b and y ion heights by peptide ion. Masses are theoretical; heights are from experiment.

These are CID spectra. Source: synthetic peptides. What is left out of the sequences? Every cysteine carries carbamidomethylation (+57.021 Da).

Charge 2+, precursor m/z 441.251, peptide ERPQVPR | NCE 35
175.119 4 y1
272.172 9 y2
286.151 16 b2
298.679 10 y5²⁺
371.240 3 y3
376.730 100 y6²⁺
499.299 2 y4
511.262 2 b4
596.352 55 y5
610.331 12 b5
707.383 3 b6

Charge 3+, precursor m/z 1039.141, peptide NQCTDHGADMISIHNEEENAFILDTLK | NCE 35
361.245 10 y3
476.271 14 y4
500.183 3 b9²⁺
504.187 3 b4
565.703 3 b10²⁺
582.319 3 y10²⁺
589.356 24 y5
619.214 7 b5
622.245 45 b11²⁺
702.440 24 y6
756.273 28 b6
768.383 3 y13²⁺
790.833 28 b14²⁺
813.294 7 b7
836.912 100 y14²⁺
847.854 45 b15²⁺
849.508 28 y7
884.332 10 b8
893.455 31 y15²⁺
912.375 28 b16²⁺
920.545 14 y8
936.971 21 y16²⁺
976.897 24 b17²⁺
993.513 10 y17²⁺
999.358 52 b9
1059.033 38 y18²⁺
1098.439 21 b19²⁺
1116.546 7 y19²⁺
1130.399 21 b10
1133.958 45 b20²⁺
1152.065 7 y20²⁺
1163.631 28 y10
1180.576 48 y21²⁺
1207.492 48 b21²⁺
1243.483 28 b11
1249.105 55 y22²⁺
1264.034 48 b22²⁺
1292.673 34 y11
1306.619 24 y23²⁺
1320.576 24 b23²⁺
1330.515 14 b12
1357.142 24 y24²⁺
1378.090 31 b24²⁺
1421.716 34 y12
1428.614 24 b25²⁺
1437.158 28 y25²⁺
1443.599 31 b13
1485.156 7 b26²⁺
1535.759 55 y13
1580.658 3 b14
1672.818 14 y14
1872.934 3 y16

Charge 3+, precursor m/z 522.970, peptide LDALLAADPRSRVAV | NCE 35
229.118 5 b2
300.155 7 b3
392.743 100 y7²⁺
413.239 8 b4
450.257 6 y8²⁺
485.775 6 y9²⁺
577.836 34 y11²⁺
597.361 3 b6
634.378 9 y12²⁺
668.398 3 b7
669.896 26 y13²⁺
725.412 2 b14²⁺
727.410 8 y14²⁺
783.425 14 b8
784.479 6 y7

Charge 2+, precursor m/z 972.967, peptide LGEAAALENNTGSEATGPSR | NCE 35
300.155 2 b3
359.204 14 y3
371.193 12 b4
416.225 58 y4
442.230 16 b5
481.731 7 y10²⁺
513.267 21 b6
517.273 51 y5
538.752 5 y11²⁺
588.310 56 y6
595.773 5 y12²⁺
626.351 30 b7
660.295 14 y13²⁺
716.837 12 y14²⁺
717.353 42 y7
752.355 9 y15²⁺
755.393 44 b8
787.874 23 y16²⁺
804.385 30 y8
823.392 19 y17²⁺
861.406 58 y9
869.436 21 b9
887.914 19 y18²⁺
916.424 30 y19²⁺
962.454 42 y10
983.479 9 b10
1076.497 51 y11
1084.527 30 b11
1141.548 16 b12
1190.540 100 y12
1228.580 21 b13
1319.582 100 y13
1357.623 28 b14
1428.660 26 b15
1432.666 58 y14
1503.703 35 y15
1529.708 44 b16
1574.740 12 y16
1586.729 14 b17
1645.778 2 y17
1683.782 2 b18
1770.814 9 b19

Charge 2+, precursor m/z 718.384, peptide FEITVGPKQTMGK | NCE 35
204.134 2 y2
277.118 18 b2
335.175 3 y3
390.202 6 b3
423.729 4 y8²⁺
436.222 6 y4
473.263 18 y9²⁺
491.250 6 b4
523.787 22 y10²⁺
564.281 3 y5
580.329 66 y11²⁺
590.318 5 b5
644.850 6 y12²⁺
645.332 4 b12²⁺
647.340 4 b6
692.376 4 y6
789.429 26 y7
846.450 100 y8
945.519 27 y9
1000.546 4 b9
1046.566 27 y10
1101.594 4 b10
1159.650 7 y11
1232.634 9 b11
1288.693 3 y12
1289.656 5 b12

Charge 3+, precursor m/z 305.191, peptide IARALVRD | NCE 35
263.179 1 b5²⁺
365.222 12 y6²⁺
389.214 4 y3
390.764 1 b7²⁺
400.741 100 y7²⁺

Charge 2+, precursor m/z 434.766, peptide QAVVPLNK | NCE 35
200.103 8 b2
471.293 100 y4
570.361 8 y5
669.429 8 y6
722.420 4 b7

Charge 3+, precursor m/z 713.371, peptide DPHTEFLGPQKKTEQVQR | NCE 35
649.862 23 y11²⁺
760.395 15 y6
779.939 15 y13²⁺
844.460 15 y14²⁺
894.984 100 y15²⁺
963.513 15 y16²⁺

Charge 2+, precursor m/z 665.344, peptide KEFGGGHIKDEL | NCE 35
258.145 2 b2
357.172 3 b7²⁺
405.213 6 b3
406.219 4 y7²⁺
434.730 2 y8²⁺
463.241 6 y9²⁺
477.761 19 b9²⁺
504.266 25 y4
519.256 4 b5
535.275 25 b10²⁺
536.775 5 y10²⁺
576.278 8 b6
599.796 100 b11²⁺
601.296 32 y11²⁺
617.350 18 y5
713.337 15 b7
754.409 2 y6
811.431 3 y7
826.421 30 b8
868.452 2 y8
925.474 12 y9
954.516 14 b9
1069.542 7 b10
1072.542 19 y10
1201.585 10 y11

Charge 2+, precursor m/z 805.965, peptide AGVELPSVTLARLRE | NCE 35
357.177 5 b4
417.246 3 y3
470.261 3 b5
522.812 1 y9²⁺
571.338 20 y10²⁺
627.880 51 y11²⁺
644.384 1 y5
692.401 5 y12²⁺
732.438 13 b14²⁺
741.936 100 y13²⁺
753.414 1 b8
757.468 1 y6
770.446 2 y14²⁺
858.516 3 y7
1044.616 2 y9
1141.669 15 y10
1194.684 4 b12
1254.753 1 y11
1307.768 2 b13

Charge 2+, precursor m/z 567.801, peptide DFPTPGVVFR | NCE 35
263.103 5 b2
337.703 4 y6²⁺
421.256 2 y3
436.753 100 y8²⁺
461.203 5 b4
510.287 2 y9²⁺
577.346 1 y5
674.398 22 y6
714.346 1 b7
775.446 3 y7
872.499 18 y8